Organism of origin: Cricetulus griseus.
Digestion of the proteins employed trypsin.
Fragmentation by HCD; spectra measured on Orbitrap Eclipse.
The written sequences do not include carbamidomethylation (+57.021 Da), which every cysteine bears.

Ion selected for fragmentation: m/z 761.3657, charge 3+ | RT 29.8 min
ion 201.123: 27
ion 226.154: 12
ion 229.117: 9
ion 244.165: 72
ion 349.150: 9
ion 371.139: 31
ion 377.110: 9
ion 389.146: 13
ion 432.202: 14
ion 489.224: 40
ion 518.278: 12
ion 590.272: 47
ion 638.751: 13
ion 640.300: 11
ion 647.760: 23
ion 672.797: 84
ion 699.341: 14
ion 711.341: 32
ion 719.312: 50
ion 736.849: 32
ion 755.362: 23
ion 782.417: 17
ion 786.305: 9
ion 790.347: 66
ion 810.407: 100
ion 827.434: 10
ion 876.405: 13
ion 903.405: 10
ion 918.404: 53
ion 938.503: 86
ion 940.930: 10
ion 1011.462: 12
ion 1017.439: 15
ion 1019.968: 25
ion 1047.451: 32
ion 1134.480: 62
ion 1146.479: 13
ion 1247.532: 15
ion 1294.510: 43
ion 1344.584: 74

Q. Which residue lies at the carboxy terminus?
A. K, that is, lysine.

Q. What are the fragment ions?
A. [(226.154, "y2-H2O"), (244.165, "y2"), (518.278, "b10^2"), (640.300, "b6"), (672.797, "y12^2"), (699.341, "y19^3"), (711.341, "b7"), (736.849, "y13^2"), (755.362, "precursor-H2O^3"), (782.417, "a8"), (810.407, "b8"), (876.405, "b16^2"), (903.405, "y8"), (938.503, "b9"), (940.930, "b17^2"), (1011.462, "b19-NH3^2"), (1017.439, "y9"), (1019.968, "b19^2"), (1146.479, "y10"), (1247.532, "y11"), (1344.584, "y12")]

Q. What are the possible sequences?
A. ADREPAAVKPTENNEEESAPK
Confidence: near certain
Probable second peptide in the scan: EVCSEQAETGPCR (2+, m/z 761.81): b2 229.117, b3 389.146, y3 432.202, y4 489.224, y5 590.272, y6 719.312, y7 790.347, y8 918.404, y9 1047.451, y10 1134.480, y11 1294.510